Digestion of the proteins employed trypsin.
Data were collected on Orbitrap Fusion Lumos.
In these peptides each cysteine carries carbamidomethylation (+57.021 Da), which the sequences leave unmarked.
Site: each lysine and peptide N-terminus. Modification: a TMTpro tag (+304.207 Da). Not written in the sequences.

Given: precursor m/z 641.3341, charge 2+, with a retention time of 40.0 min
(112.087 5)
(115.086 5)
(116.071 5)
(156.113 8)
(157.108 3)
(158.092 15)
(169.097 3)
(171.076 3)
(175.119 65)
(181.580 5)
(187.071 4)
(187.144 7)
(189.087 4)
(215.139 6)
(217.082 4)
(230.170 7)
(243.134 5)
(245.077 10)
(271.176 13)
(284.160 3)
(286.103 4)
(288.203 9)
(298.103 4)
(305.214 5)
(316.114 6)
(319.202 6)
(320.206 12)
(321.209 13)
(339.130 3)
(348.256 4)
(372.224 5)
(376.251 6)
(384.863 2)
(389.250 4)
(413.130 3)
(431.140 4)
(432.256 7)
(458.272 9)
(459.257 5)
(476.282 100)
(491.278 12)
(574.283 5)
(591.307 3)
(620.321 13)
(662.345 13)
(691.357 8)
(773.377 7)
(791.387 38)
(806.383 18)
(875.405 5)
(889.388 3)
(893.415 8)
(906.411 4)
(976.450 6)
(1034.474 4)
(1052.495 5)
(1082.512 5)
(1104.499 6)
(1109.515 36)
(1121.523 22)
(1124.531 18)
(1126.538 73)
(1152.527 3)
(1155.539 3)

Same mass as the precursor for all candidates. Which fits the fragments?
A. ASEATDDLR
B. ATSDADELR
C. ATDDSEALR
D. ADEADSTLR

D, i.e. ADEADSTLR. Count the b and y ions that match: 4 for A, 4 for B, 4 for C and 14 for D.

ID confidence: 99%
Labelled peaks: 476.282 = y4, 175.119 = y1, 791.387 = y7, 806.383 = b5, 158.092 = y1-NH3, 662.345 = y6, 620.321 = b3, 271.176 = y2-NH3, 491.278 = b2, 245.077 = int. DE, 458.272 = y4-H2O, 288.203 = y2, 893.415 = b6, 691.357 = b4, 187.144 = int. TL-CO, 773.377 = y7-H2O, 316.114 = int. DEA, 215.139 = int. TL, 376.251 = b1, 976.450 = b7-H2O, 875.405 = b6-H2O, 372.224 = y3-NH3, 112.087 = imm. R-NH3, 574.283 = y5-NH3, 305.214 = cleaved tag, 459.257 = y4-NH3, 431.140 = int. DEAD, 187.071 = int. AD, 906.411 = y8, 348.256 = a1, 298.103 = int. DEA-H2O, 217.082 = int. DE-CO, 389.250 = y3, 189.087 = int. ST, 889.388 = y8-NH3, 591.307 = y5, 157.108 = y1-H2O, 171.076 = int. ST-H2O